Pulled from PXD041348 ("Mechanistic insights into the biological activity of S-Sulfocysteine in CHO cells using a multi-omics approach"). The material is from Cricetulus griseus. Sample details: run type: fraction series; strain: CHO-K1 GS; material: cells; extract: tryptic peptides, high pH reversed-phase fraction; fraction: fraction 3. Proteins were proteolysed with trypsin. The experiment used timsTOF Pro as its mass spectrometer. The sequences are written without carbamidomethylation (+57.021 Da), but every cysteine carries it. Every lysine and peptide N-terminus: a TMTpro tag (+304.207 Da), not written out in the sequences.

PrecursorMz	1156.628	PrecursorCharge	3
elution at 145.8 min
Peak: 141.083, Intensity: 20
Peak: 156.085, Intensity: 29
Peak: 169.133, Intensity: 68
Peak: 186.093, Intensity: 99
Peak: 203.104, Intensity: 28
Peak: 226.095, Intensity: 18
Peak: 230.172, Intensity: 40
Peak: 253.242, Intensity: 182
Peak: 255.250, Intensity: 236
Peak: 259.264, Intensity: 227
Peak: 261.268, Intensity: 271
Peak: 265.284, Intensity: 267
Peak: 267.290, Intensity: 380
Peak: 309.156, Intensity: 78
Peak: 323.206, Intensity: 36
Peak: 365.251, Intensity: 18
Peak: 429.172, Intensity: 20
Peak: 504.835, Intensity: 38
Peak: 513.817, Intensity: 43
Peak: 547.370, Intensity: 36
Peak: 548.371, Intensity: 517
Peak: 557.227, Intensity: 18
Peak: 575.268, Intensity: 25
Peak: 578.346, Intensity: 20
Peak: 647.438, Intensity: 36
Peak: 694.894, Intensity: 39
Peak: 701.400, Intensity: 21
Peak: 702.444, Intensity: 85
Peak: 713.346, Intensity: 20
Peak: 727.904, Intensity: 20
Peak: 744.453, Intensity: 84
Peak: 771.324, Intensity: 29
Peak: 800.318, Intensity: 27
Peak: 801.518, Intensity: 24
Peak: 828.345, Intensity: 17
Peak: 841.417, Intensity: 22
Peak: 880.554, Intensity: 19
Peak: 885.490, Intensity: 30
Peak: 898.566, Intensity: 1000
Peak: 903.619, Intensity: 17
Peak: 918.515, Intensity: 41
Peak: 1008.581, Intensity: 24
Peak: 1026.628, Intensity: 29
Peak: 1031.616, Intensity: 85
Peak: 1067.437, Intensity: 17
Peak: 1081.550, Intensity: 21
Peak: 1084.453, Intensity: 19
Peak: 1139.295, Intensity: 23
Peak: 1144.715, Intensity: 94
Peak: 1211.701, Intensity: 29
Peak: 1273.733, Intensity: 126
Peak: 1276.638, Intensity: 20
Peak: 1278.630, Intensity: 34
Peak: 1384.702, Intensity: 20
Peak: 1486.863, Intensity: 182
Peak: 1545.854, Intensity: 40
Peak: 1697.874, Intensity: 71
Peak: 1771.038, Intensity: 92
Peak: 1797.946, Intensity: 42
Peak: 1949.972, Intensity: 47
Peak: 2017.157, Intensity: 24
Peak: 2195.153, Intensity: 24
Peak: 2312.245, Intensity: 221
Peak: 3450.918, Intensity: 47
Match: QVAVSELLENVGQVNEQDGGAQPGPVPK
Certainty: 90%
Mods: only the fixed ones
Calculated monoisotopic mass: 3466.8553 Da
Intensity explained: 41%
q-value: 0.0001
Protein: Wolframin (Wfs1, G3GWD5)
Location: 194-221
Fragment annotation:
y7++	513.817
y2	548.371
y3	647.438
b4	702.444
y12++	727.904
y5	801.518
y6	898.566
b6	918.515
y7	1026.628
b7	1031.616
y10	1211.701
b9	1273.733
b11	1486.863
y14	1697.874
y19	2195.153